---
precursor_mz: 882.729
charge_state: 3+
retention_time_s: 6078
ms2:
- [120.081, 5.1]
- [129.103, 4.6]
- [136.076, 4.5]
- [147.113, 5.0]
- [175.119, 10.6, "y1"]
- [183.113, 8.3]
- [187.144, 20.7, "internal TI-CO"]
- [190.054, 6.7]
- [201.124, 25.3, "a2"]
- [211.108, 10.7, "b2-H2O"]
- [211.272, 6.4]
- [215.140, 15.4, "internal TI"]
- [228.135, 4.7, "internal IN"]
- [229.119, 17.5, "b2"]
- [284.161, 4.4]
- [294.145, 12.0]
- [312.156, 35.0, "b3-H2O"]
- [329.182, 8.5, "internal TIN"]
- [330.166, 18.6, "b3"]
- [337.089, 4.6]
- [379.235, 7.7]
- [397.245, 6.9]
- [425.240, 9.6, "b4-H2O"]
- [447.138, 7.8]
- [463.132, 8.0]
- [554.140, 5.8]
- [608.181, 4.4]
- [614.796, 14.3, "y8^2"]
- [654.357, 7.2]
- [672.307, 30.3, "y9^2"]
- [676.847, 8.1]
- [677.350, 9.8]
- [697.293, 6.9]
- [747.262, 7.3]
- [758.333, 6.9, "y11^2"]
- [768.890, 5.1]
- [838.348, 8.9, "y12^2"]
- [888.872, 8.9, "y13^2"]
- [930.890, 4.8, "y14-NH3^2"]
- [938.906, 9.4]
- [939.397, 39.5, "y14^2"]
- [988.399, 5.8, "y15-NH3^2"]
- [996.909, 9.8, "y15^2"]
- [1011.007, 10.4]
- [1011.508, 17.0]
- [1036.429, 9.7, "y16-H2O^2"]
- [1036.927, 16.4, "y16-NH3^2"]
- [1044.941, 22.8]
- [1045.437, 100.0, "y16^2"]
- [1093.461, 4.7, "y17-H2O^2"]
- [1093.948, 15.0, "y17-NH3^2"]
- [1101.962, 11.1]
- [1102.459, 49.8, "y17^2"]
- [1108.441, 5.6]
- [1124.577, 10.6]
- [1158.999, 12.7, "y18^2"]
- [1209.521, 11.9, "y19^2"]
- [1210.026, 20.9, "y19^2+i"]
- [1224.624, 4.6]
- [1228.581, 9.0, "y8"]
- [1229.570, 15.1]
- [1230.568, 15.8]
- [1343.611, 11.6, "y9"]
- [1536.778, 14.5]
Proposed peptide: EVTINPDTTC[Carbamidomethyl]GN[Deamidated]DWVC[Carbamidomethyl]EHRWR
Confidence: 0.90
Elemental formula: C111H164N34O38S2 | Precursor neutral mass: 2645.165 Da | Stretches of unproven order: E1-V2, G11-N12, W14-W20

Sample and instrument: Taxonomy: Homo sapiens. Recorded for this sample: material: stimulated saliva; extract: LysC and trypsin digest; method: nano-LC C18 reversed phase, Q Exactive HF, top12 DDA HCD. Cleavage enzyme: trypsin. Fragmentation: HCD.